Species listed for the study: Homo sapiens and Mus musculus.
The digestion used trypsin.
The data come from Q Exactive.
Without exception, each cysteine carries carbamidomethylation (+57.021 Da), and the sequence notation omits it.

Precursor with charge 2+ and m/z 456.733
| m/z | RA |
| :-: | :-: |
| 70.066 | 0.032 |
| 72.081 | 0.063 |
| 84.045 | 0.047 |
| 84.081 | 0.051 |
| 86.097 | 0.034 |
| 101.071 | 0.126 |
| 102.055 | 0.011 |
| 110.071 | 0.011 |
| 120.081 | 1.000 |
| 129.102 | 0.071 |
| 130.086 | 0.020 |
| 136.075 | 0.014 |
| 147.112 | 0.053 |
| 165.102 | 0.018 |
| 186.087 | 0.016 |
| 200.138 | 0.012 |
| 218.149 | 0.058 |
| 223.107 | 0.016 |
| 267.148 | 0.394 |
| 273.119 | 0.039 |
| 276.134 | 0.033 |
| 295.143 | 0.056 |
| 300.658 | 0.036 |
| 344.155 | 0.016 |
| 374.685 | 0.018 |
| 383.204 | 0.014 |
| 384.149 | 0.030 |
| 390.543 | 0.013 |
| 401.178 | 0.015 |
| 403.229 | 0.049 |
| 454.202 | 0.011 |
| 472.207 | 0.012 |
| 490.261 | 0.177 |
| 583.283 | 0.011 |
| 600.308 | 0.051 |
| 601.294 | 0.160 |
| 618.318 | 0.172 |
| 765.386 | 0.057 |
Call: FFQSGQAK [high]
Elemental formula: C42H61N11O12 | Monoisotopic mass: 911.4501 Da | Share of listed intensity explained: 90% | Backbone bonds with an ion: 6 of 7 | Measured neutral mass: 911.451 Da | Cleavage: one end was not made by the enzyme
Matched peaks:
120.08 imm(F)
267.15 a2
490.26 y5
618.32 y6
601.29 y6-NH3
101.07 imm(Q)
129.10 y1-H2O
218.15 y2
765.39 y7
295.14 b2
147.11 y1
600.31 y6-H2O
84.08 imm(K-NH3)
403.23 y4
84.05 imm(Q-NH3)
273.12 int. QSG
300.66 y6-H2O^2+
276.13 int. FQ
130.09 y1-NH3
374.69 y7-NH3^2+
344.16 int. SGQA
186.09 int. GQ
401.18 int. QSGQ
200.14 y2-H2O